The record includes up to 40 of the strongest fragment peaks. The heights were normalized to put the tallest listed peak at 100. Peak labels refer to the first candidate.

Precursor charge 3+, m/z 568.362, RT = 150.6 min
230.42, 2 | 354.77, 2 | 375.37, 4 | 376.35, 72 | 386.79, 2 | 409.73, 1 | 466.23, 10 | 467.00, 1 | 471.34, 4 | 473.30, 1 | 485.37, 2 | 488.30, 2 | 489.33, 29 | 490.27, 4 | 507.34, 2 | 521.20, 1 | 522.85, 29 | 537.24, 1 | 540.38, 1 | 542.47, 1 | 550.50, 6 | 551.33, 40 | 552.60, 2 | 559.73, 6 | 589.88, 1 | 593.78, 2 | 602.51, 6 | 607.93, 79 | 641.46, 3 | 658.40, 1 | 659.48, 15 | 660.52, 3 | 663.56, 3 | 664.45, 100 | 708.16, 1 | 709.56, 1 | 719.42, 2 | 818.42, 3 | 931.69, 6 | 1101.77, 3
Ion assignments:
* 376.35 = y1 +K(+229.16)
* 489.33 = y2 +L
* 602.51 = y3 +L
* 659.48 = y4 +G
* 550.50 = y8^2
* 719.42 = b5
* 818.42 = b6 +V
* 931.69 = b7 +L
* 466.23 = b7^2
* 522.85 = b8^2 +L
* 1101.77 = b9 +G
* 551.33 = b9^2
* 607.93 = b10^2 +L
* 664.45 = b11^2 +L
* 471.34 = y2-18
* 641.46 = y4-18
* 490.27 = y2+i
* 660.52 = y4+i
Peptide call: (+229.16)-SVSTDVLLGLLK(+229.16)
Reliability: confident
Explained intensity: 91% | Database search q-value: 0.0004 | Source protein: RNA helicase (PAPYR_675, A0ABQ8UU70) | Location: 180-191 | Taxon: Paratrimastix pyriformis

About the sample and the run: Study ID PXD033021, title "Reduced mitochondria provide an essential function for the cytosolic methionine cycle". The sample was taken from Paratrimastix pyriformis. Proteins were proteolysed with trypsin. Run on Orbitrap Fusion, fragmented with CID. Fragment tolerance: 0.5 m/z.